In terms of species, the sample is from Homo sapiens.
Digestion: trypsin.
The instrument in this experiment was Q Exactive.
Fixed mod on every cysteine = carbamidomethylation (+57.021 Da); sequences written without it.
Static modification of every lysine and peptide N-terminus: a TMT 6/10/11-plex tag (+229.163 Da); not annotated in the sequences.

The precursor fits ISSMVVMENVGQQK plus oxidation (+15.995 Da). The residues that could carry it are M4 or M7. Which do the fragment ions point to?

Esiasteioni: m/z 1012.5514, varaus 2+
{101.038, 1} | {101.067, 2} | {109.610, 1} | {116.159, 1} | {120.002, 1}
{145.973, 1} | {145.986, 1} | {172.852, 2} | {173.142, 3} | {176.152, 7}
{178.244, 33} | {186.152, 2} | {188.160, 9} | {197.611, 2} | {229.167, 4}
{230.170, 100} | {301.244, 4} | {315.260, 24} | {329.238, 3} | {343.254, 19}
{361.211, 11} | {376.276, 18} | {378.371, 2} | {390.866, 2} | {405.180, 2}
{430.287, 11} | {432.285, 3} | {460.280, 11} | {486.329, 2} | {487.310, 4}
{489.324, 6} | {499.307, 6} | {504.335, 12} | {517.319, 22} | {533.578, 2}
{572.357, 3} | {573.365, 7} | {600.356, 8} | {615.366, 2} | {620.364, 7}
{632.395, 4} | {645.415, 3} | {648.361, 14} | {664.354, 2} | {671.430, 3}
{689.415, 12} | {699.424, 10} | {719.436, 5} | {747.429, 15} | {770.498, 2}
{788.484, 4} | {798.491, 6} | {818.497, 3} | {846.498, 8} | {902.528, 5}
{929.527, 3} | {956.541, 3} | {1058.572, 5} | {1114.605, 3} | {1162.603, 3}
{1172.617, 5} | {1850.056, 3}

M7 is the site: ISSMVVM(+15.99)ENVGQQK. b4 at 648.361, b5 at 747.429 and b6 at 846.498 can be matched with the modification on M7, but not with it on M4.

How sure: 99%
Ion assignments: 230.170 -> tag ion, 315.260 -> a1, 343.254 -> b1, 376.276 -> y1, 405.180 -> internal-SSMV, 430.287 -> b2, 487.310 -> y2-NH3, 489.324 -> a3, 499.307 -> b3-H2O, 504.335 -> y2, 517.319 -> b3, 615.366 -> y3-NH3, 620.364 -> a4, 632.395 -> y3, 648.361 -> b4, 689.415 -> y4, 719.436 -> a5, 747.429 -> b5, 788.484 -> y5, 818.497 -> a6, 846.498 -> b6, 902.528 -> y6, 1058.572 -> b8-CH4SO, 1114.605 -> y8-CH4SO, 1172.617 -> b9-CH4SO